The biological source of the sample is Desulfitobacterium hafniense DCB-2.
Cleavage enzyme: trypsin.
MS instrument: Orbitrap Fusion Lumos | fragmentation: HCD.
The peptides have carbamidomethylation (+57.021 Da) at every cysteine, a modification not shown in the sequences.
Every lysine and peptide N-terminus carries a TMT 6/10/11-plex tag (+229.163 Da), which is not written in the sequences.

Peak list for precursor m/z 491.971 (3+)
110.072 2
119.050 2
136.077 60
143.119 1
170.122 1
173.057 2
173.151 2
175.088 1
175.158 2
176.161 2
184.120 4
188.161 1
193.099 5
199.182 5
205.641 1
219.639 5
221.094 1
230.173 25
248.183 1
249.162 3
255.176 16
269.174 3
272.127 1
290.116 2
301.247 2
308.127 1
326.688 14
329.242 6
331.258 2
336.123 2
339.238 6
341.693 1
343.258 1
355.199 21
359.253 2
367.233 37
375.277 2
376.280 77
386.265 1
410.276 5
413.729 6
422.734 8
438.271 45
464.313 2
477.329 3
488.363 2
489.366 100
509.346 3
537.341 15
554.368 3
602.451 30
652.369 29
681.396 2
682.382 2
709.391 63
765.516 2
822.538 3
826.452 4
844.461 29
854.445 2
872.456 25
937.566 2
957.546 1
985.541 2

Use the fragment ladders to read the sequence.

Precursor: m/z 491.971; charge: 3+; neutral mass: 1472.891 Da.

y ions: C-terminus first, starting mass water plus a proton (19.018):
y1 376.280: +357.262 = K(+229.16)
y2 489.366: +113.086 = L/I
y3 602.451: +113.085 = L/I
y4 765.516: +163.065 = Y
y5 822.538: +57.022 = G
y6 937.566: +115.028 = D
What is left from the last y ion to MH+: 536.33 = an unresolved gap

With a proton (1.007) as the starting point, the b ladder from the N-terminus reads:
b1 367.233: +366.226 = H with the terminal +229.16
b2 438.271: +71.038 = A
b3 537.341: +99.070 = V
b4 652.369: +115.028 = D
b5 709.391: +57.022 = G
b6 872.456: +163.065 = Y
b7 985.541: +113.085 = L/I
From the last b ion to the whole peptide (MH+, less water): 470.35 = a gap that could be K(+229.16) + L/I

HAVDGYLLK is the matched peptide, and its calculated mass is 1472.876 Da. Telling L from I takes more than these masses.

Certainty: 99%
Fragment ions: 376.280 (y(1)), 489.366 (y(2)), 602.451 (y(3)), 765.516 (y(4)), 822.538 (y(5)), 937.566 (y(6)), 367.233 (b(1)), 184.120 (b(1)(2+)), 438.271 (b(2)), 219.639 (b(2)(2+)), 537.341 (b(3)), 269.174 (b(3)(2+)), 652.369 (b(4)), 326.688 (b(4)(2+)), 709.391 (b(5)), 355.199 (b(5)(2+)), 872.456 (b(6)), 985.541 (b(7)), 359.253 (y(1)-17), 854.445 (b(6)-18), 339.238 (a(1)), 410.276 (a(2)), 509.346 (a(3)), 681.396 (a(5)), 844.461 (a(6)), 957.546 (a(7)), 173.057 (internal DG), 193.099 (internal GY-28), 221.094 (internal GY), 272.127 (internal VDG), 336.123 (internal DGY), 110.072 (imm. H), 136.077 (imm. Y), 230.173 (cleaved tag)